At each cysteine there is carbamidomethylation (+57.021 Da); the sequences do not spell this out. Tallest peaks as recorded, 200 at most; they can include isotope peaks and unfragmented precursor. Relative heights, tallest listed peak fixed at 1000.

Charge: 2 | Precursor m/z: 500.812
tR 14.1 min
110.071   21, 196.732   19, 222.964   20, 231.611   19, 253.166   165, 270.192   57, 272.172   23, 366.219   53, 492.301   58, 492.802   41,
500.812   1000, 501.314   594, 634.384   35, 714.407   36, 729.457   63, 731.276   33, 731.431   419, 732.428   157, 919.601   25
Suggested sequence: LRPPHKPR - more likely than not
Annotation:
mz,ion
110.071,H immonium
253.166,b2-NH3
270.192,b2
272.172,y2
366.219,y6++
492.301,precursor-NH3++
492.802,precursor-NH3++ isotope
500.812,precursor++
501.314,precursor++ isotope
634.384,y5
714.407,y6-NH3
729.457,b6
731.431,y6
732.428,y6 isotope

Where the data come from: Organism of origin: Rattus norvegicus. For digestion, trypsin was used. The instrument was Orbitrap Exploris 480, and the fragmentation method was HCD.